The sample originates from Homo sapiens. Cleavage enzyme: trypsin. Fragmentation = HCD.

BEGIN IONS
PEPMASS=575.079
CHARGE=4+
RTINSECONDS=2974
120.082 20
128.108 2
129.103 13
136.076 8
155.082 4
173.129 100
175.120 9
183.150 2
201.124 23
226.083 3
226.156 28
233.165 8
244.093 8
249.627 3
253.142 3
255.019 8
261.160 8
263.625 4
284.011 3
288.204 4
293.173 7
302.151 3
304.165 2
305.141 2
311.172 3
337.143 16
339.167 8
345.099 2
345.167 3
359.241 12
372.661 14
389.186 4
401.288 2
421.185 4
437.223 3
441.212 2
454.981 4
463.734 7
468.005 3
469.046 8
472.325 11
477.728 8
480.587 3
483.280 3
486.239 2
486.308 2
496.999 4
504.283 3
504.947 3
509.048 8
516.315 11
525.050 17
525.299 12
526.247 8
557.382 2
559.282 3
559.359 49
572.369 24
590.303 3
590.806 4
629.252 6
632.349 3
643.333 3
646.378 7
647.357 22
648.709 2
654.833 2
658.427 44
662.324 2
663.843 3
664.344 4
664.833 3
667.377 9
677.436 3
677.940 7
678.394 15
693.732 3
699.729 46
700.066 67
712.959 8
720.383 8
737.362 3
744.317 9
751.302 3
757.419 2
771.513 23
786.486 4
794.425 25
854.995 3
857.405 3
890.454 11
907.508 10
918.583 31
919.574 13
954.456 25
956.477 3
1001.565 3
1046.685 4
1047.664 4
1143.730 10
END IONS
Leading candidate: SLPGFSHM(+15.99)APLPKFLVSLALR, probability 99%
Modifications: oxidation on M8
Calculated mass: 2296.2766 Da
Bonds covered: 15 of 20
Precursor neutral mass: 2296.287 Da
Stretches of unproven order: S1-L2, G4-S6, H7-M8, P10-L11
Annotation:
imm(F)	120.082
int PG	155.082
a(2)	173.129
y(1)	175.120
b(2)	201.124
int PK	226.156
int FL-28	233.165
int FL	261.160
y(2)	288.204
int PGF	302.151
y(3)	359.241
int PGFS	389.186
y(4)	472.325
int LPKF	486.308
y(19)^4+	525.050
y(19)^4+ isotope	525.299
int PGFSH	526.247
y(5)	559.359
y(10)^2+	572.369
y(6)	658.427
y(18)^3+	667.377
y(12)^2+	677.436
y(19)^3+	699.729
y(19)^3+ isotope	700.066
y(13)^2+	712.959
y(7)	771.513
y(15)^2+	854.995
y(8)	918.583
y(9)	1046.685
y(10)	1143.730